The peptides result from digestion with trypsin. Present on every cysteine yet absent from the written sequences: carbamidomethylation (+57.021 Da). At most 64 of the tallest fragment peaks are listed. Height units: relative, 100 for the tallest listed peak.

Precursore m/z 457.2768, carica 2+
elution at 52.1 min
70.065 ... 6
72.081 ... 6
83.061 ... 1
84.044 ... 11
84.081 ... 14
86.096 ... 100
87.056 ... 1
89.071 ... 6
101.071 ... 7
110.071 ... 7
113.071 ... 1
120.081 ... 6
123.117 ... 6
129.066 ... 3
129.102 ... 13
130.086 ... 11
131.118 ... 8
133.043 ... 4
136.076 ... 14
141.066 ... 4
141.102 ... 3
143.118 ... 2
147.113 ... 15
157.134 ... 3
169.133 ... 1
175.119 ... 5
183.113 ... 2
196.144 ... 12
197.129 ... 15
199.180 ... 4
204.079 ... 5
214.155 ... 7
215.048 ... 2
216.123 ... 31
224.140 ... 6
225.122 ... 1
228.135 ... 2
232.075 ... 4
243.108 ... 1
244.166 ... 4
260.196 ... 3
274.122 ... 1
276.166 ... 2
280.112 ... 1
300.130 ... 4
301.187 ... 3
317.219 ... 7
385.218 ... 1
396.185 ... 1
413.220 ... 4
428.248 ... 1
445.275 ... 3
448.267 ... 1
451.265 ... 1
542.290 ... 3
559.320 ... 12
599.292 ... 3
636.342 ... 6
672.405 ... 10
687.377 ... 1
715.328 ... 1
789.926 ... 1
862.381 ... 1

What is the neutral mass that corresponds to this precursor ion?
912.539 Da [(m/z − 1.00728) × 2].

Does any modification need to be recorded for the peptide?
No modification to report.

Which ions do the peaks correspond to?
y1 +K 147.113, y2 +I 260.196, y3 +G 317.219, y4 +Q 445.275, y5 +N 559.320, y6 +L 672.405, y1-H2O 129.102, y1-NH3 130.086, y4-NH3 428.248, y5-NH3 542.290, b2-H2O 224.140, b2-NH3 225.122, b4-H2O 451.265, b6-H2O 636.342, a1 101.071, a2 214.155, prec-H2O(2+) 448.267, internal-LN 228.135, internal-NQ 243.108, internal-NQG 300.130, immonium Q-NH3 84.044, immonium K-NH3 84.081, immonium L/I 86.096, immonium N 87.056

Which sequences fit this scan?
QLLNQGIK
Conf.: almost certain
Lower-ranked matches: n/a

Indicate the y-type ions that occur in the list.
y1, y2, y3, y4, y5 and y6.